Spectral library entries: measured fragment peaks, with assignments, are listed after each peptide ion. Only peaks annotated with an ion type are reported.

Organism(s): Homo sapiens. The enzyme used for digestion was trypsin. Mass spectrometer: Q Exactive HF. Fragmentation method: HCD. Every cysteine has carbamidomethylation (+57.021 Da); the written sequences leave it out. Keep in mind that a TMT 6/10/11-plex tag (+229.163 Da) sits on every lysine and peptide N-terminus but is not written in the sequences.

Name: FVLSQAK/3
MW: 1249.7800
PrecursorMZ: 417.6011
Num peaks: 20
120.081 9 F immonium
198.087 1 internal-SQ-H2O
216.098 4 internal-SQ
230.170 62 cleaved tag
349.243 22 a1
359.249 2 y1-NH3
376.276 56 y1
377.238 92 b1
447.313 54 y2
476.307 100 b2
558.345 22 y3-NH3
561.397 6 a3
575.372 6 y3
589.391 24 b3
644.393 2 y4-H2O
645.378 3 y4-NH3
648.427 2 a4
658.412 15 b4-H2O
662.403 4 y4
676.422 6 b4
Confidence: 0.99

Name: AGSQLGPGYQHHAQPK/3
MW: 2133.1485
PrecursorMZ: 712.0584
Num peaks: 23
110.072 96 H immonium
136.076 20 Y immonium
155.081 7 internal-GP
209.103 14 internal-HA
212.103 9 internal-GPG
230.170 59 cleaved tag
273.212 7 a1
275.125 6 internal-HH
337.162 10 internal-HAQ
376.276 29 y1
473.329 100 y2
545.324 8 a4
573.320 39 b4
584.361 17 y3-NH3
601.388 11 y3
672.424 31 y4
686.404 21 b5
743.424 41 b6
809.482 14 y5
897.498 14 b8
1032.567 17 a9
1060.563 15 b9
1188.620 24 b10
Confidence: 0.99

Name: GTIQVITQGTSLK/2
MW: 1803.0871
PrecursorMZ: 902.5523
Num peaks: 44
228.134 2 internal-QV
230.114 2 internal-TQ
230.170 57 cleaved tag
242.150 3 internal-IQ
259.197 4 a1
287.192 13 b1
341.218 3 internal-IQV
343.198 2 internal-TIQ
360.244 20 a2
370.229 3 b2-H2O
376.276 39 y1
388.239 42 b2
473.329 23 a3
483.313 4 b3-H2O
489.360 14 y2
501.324 34 b3
576.392 19 y3
601.388 18 a4
629.382 100 b4
677.440 8 y4
700.456 20 a5
716.451 2 y5-H2O
728.450 61 b5
734.461 26 y5
813.540 5 a6
841.535 27 b6
844.510 2 y6-H2O
845.493 7 y6-NH3
862.520 11 y6
893.544 3 parent-H2O++
894.040 5 parent-NH3++
924.573 5 b7-H2O
942.584 10 b7
945.557 3 y7-H2O
963.568 29 y7
1052.632 3 b8-H2O
1070.641 6 b8
1076.652 18 y8
1127.663 5 b9
1175.720 8 y9
1228.705 2 b10
1286.753 4 y10-NH3
1297.733 2 b11-H2O
1303.780 4 y10
Confidence: 0.99

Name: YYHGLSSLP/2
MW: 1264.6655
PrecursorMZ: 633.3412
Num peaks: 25
110.072 70 H immonium
116.071 22 y1
136.076 5 Y immonium
143.118 8 internal-GL-CO
171.113 5 internal-GL
195.088 4 internal-HG
229.155 2 y2
230.170 24 cleaved tag
240.134 2 internal-GLS-H2O
258.145 3 internal-GLS
365.239 3 a1
375.693 100 b4++
393.233 16 b1
432.235 9 b5++
466.746 21 b6-H2O++
475.751 5 b6++
510.262 2 b7-H2O++
528.303 8 a2
556.298 64 b2
665.362 10 a3
693.357 17 b3
750.378 23 b4
835.468 4 a5
863.464 3 b5
932.485 2 b6-H2O
Confidence: 0.99

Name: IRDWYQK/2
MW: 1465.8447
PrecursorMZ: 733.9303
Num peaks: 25
136.076 3 Y immonium
230.170 100 cleaved tag
315.260 12 a1
343.254 16 b1
376.276 24 y1
482.329 7 b2-NH3
487.308 4 y2-NH3
499.356 14 b2
504.334 18 y2
562.807 6 y6++
597.356 47 b3-NH3
614.382 24 b3
667.398 14 y3
725.416 50 parent-NH3++
772.465 8 a4
783.434 12 b4-NH3
800.461 4 b4
853.477 26 y4
935.531 8 a5
946.499 10 b5-NH3
963.525 4 b5
968.505 10 y5
1063.590 10 a6
1074.557 8 b6-NH3
1091.584 9 b6
Confidence: 0.99